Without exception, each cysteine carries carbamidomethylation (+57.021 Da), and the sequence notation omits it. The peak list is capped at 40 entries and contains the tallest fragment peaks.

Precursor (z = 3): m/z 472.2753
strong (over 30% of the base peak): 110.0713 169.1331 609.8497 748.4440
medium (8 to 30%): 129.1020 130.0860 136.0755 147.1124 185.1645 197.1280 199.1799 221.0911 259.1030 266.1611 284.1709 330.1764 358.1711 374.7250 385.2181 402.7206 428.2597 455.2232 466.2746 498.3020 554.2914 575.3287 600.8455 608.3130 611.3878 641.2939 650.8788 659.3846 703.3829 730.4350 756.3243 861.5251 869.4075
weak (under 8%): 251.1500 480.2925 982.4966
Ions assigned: 147.1124 is y1 +K; 284.1709 is y2 +H; 385.2181 is y3 +T; 498.3020 is y4 +L; 611.3878 is y5 +I; 748.4440 is y6 +H; 374.7250 is y6^2; 861.5251 is y7 +L; 609.8497 is y11^2; 659.3846 is y12^2 +V; 197.1280 is b2 +PV; 455.2232 is b5 +SGN; 554.2914 is b6 +V; 402.7206 is b8^2 +LH; 129.1020 is y1-H2O; 130.0860 is y1-NH3; 266.1611 is y2-H2O; 480.2925 is y4-H2O; 730.4350 is y6-H2O; 600.8455 is y11-H2O^2; 169.1331 is a2; 466.2746 is precursor-H2O^3; 251.1500 is internal LH; 259.1030 is internal SGN; 358.1711 is internal VSGN; 110.0713 is immonium H
Potential peptides:
1. PVSGNVLHILTHK, secure
Mods: none; Molecular formula: C64H107N19O17; Calculated monoisotopic mass: 1413.8092 Da; Precursor mass error: -3.6 ppm; Explained intensity: 76%; Source protein: 5'-AMP-activated protein kinase subunit gamma-3 (PRKAG3, Q9UGI9); Organism: Homo sapiens

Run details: Sampled organism(s): Homo sapiens. Acquired with HCD fragmentation.